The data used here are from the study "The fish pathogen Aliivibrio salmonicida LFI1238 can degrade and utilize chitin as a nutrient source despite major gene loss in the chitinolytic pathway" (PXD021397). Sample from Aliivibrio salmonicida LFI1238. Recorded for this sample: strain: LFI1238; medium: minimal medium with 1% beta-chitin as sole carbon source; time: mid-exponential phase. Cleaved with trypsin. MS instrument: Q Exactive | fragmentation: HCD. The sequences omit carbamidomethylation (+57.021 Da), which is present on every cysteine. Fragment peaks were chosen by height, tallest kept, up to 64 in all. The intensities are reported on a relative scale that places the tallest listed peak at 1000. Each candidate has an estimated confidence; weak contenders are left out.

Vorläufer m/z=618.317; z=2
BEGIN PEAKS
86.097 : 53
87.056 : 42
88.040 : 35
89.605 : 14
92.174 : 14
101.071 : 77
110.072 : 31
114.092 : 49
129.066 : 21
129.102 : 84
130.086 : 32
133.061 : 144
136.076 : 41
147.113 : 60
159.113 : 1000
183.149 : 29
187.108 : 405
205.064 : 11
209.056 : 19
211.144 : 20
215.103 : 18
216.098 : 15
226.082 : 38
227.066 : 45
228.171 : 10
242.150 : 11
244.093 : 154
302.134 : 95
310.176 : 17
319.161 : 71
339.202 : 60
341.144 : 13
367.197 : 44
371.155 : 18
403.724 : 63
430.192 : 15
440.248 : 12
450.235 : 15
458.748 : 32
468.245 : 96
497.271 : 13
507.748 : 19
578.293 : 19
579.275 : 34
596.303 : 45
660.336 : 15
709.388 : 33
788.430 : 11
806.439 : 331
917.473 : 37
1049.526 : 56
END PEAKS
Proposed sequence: SVDQPLQTGYK (prob. 99%)
Calculated mass: 1234.6194 Da | Explained intensity: 85% | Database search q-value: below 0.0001 | Protein match: ATP synthase subunit alpha (atpA, B6EHT9) | Residues: 141-151 | Protein's organism: Aliivibrio salmonicida | Measured neutral mass: 1234.619 Da | Order not shown by the fragments: S1-V2
Fragment assignments:
147.113,y1+
310.176,y2+
367.197,y3+
468.245,y4+
596.303,y5+
709.388,y6+
806.439,y7+
403.724,y7++
1049.526,y9+
187.108,b2+
302.134,b3+
430.192,b4+
129.102,y1-H2O+
130.086,y1-NH3+
450.235,y4-H2O+
578.293,y5-H2O+
579.275,y5-NH3+
788.430,y7-H2O+
917.473,y8-NH3+
458.748,y8-H2O++
159.113,a2+
183.149,int. PL-CO
211.144,int. PL
215.103,int. VD
216.098,int. DQ-CO
242.150,int. LQ
244.093,int. DQ
339.202,int. QPL
341.144,int. DQP
440.248,int. PLQT
497.271,int. PLQTG
660.336,int. PLQTGY
86.097,imm. L/I
88.040,imm. D
101.071,imm. Q
136.076,imm. Y